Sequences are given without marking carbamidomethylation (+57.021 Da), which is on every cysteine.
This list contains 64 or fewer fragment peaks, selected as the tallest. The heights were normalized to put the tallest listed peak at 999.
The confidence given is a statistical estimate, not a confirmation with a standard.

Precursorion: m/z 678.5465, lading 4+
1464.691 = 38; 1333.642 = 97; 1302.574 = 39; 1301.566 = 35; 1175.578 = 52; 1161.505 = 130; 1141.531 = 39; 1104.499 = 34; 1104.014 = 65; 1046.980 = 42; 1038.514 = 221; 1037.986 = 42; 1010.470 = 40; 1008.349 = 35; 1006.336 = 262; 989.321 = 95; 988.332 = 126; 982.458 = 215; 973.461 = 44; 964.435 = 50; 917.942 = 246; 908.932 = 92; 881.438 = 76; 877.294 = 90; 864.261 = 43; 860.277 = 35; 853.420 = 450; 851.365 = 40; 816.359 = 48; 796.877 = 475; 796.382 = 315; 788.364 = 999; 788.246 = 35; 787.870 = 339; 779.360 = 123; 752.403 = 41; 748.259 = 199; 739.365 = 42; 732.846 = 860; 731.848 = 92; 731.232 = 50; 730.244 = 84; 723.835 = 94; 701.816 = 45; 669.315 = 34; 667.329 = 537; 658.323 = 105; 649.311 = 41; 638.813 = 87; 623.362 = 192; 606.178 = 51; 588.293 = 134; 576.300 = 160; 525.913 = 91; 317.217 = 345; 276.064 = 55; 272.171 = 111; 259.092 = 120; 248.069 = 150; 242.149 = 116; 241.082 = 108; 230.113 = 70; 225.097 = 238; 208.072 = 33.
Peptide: AASCDNEEEIQMGTHK(+114.04)GYGSDGLK
Probability: 99%
PTMs: a diglycine remnant of ubiquitin on K16
Elemental formula: C109H171N33O44S2
Mass error: -1.1 ppm
Share of listed intensity explained: 84%
Cleavages seen: 17 of 23
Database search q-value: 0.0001
Protein match: HMG box-containing protein 1 (Hbp1, Q8R316)
Protein positions: 240-263
Organism: Mus musculus
What each peak is: 317.22 y3; 576.30 y6; 739.37 y7; 796.38 y8; 1038.51 y9; 1175.58 y10; 588.29 y10 2+; 638.81 y11 2+; 1333.64 y12; 667.33 y12 2+; 1464.69 y13; 732.85 y13 2+; 796.88 y14 2+; 853.42 y15 2+; 917.94 y16 2+; 982.46 y17 2+; 1046.98 y18 2+; 1104.01 y19 2+; 1161.51 y20 2+; 230.11 b3; 748.26 b7; 877.29 b8; 1006.34 b9; 779.36 y8-NH3; 658.32 y12-H2O 2+; 723.84 y13-H2O 2+; 787.87 y14-H2O 2+; 788.36 y14-NH3 2+; 908.93 y16-H2O 2+; 973.46 y17-H2O 2+; 1037.99 y18-H2O 2+; 730.24 b7-H2O; 731.23 b7-NH3; 860.28 b8-NH3; 988.33 b9-H2O; 989.32 b9-NH3; 241.08 EE-H2O internal; 242.15 IQ internal; 248.07 SC internal; 259.09 EE internal; 276.06 CD internal

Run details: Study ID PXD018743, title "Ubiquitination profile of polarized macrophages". Biological source: Mus musculus. Urea lysis, DTT reduction, iodoacetamide alkylation, trypsin digestion, C18 desalting, K-ε-GG antibody enrichment (PTMScan); nanoLC on 30 cm C18 column, Q Exactive Plus data-dependent top 10, positive mode. Protease used: trypsin. Fragmentation was done with HCD.